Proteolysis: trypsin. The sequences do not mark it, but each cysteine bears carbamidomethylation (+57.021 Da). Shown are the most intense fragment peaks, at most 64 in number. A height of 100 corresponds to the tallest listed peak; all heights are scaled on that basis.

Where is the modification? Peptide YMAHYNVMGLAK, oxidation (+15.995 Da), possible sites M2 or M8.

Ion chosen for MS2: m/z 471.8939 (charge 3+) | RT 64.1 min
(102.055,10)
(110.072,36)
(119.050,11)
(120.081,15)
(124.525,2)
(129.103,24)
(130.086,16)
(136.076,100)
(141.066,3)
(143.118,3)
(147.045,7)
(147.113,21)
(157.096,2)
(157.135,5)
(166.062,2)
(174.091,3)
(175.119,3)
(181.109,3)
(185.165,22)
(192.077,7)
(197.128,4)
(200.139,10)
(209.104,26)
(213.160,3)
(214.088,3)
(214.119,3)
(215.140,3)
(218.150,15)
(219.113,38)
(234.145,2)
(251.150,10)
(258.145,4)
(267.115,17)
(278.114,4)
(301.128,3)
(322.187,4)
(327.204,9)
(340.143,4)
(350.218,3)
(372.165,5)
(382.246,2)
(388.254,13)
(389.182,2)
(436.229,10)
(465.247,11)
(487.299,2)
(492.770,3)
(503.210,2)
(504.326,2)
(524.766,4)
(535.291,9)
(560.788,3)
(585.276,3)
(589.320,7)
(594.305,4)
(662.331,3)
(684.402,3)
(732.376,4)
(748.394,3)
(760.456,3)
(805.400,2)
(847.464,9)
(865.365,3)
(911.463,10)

ion(s): y9 2+ at 524.766, y5 at 535.291 and y8 at 911.463 | fits: M8 | does not fit: M2. The modification lies on M8, hence YMAHYNVM[Oxidation]GLAK.

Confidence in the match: secure
Interpreted peaks: immonium H = 110.072; y1-H2O = 129.103; y1-NH3 = 130.086; immonium Y = 136.076; y1 = 147.113; internal-AH-CO = 181.109; y2-H2O = 200.139; internal-AH = 209.104; internal-NV = 214.119; y2 = 218.150; a2 = 267.115; internal-YN = 278.114; internal-HY = 301.128; internal-MAH = 340.143; internal-AHY = 372.165; y4 = 388.254; internal-M[Oxidation]GLA = 389.182; y9-CH4SO 2+ = 492.770; b4 = 503.210; y9 2+ = 524.766; y5 = 535.291; y7-CH4SO = 684.402; y7 = 748.394; y8-CH4SO = 847.464; y8 = 911.463